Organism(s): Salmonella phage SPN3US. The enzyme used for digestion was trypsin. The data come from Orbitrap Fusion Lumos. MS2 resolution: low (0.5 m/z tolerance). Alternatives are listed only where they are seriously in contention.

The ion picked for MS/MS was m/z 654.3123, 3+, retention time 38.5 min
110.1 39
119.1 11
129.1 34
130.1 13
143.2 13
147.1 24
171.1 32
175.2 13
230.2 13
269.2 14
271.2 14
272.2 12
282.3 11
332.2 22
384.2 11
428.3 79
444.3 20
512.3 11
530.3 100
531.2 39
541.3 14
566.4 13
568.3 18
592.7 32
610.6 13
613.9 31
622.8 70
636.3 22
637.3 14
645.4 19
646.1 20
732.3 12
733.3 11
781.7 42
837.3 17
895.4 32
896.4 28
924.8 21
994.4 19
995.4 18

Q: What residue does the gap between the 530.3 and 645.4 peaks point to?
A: The gap comes to 115.1. The residue that fits is aspartate (D), residue mass 115.0.

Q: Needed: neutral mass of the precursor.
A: 1959.915 Da = 3 × (m/z − 1.00728).

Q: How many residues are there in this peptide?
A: Residues: 18.

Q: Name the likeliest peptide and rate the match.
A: LGTQANNMHVYSDPTGQK (confidence 0.99)

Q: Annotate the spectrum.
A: imm. H = 110.1; y(1)-H2O = 129.1; a(2) = 143.2; y(1) = 147.1; b(2) = 171.1; y(3) = 332.2; y(5)-H2O = 512.3; y(5) = 530.3; y(5) isotope = 531.2; y(10)++ = 566.4; b(6)-NH3 = 568.3; y(11)-H2O++ = 622.8; y(6) = 645.4; y(7) = 732.3; y(14)++ = 781.7; y(8) = 895.4; y(17)++ = 924.8; y(9) = 994.4

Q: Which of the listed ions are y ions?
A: y1, y3, y5, y6, y7, y8, y9, y10, y14 and y17.

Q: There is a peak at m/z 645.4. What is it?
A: mz=645.4; ion=y(6); description=the last 6 residues (DPTGQK), charge 1+

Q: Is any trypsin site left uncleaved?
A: There are none.